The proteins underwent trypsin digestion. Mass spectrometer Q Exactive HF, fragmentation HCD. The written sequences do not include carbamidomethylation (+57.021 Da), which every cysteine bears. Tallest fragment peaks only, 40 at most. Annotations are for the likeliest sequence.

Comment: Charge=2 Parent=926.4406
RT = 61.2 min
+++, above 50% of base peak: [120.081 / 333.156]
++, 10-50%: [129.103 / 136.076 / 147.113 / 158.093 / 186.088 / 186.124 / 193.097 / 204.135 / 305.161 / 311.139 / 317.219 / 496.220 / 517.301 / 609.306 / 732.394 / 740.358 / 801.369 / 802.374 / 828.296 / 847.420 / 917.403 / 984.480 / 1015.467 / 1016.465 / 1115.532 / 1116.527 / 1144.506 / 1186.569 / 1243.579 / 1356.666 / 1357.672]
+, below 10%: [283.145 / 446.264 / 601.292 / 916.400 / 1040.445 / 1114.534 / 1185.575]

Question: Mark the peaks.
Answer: [(147.113, "y1 +K"), (204.135, "y2 +G"), (317.219, "y3 +L"), (446.264, "y4 +E"), (517.301, "y5 +A"), (732.394, "y7 +SQ"), (847.420, "y8 +D"), (984.480, "y9 +H"), (1144.506, "y10 +C"), (1243.579, "y11 +V"), (1356.666, "y12 +L"), (186.088, "b2 +NA"), (333.156, "b3 +F"), (496.220, "b4 +Y"), (609.306, "b5 +L"), (129.103, "y1-18"), (186.124, "y2-18"), (158.093, "a2"), (305.161, "a3"), (283.145, "internal-FY-28"), (311.139, "internal-FY"), (120.081, "Imm-F"), (136.076, "Imm-Y"), (1357.672, "y12+i")]

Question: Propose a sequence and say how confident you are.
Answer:
* NAFYLVCHDSQAELGK [near certain, 99%]

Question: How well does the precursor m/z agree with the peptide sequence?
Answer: From the calculated m/z, 926.4383, an error of +2.4 ppm follows.

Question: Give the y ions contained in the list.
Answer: y1, y2, y3, y4, y5, y7, y8, y9, y10, y11 and y12.

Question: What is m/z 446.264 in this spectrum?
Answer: The ion observed at m/z 446.264 is y4. It represents the last 4 residues (ELGK), charge 1+.

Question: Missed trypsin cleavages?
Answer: It has none.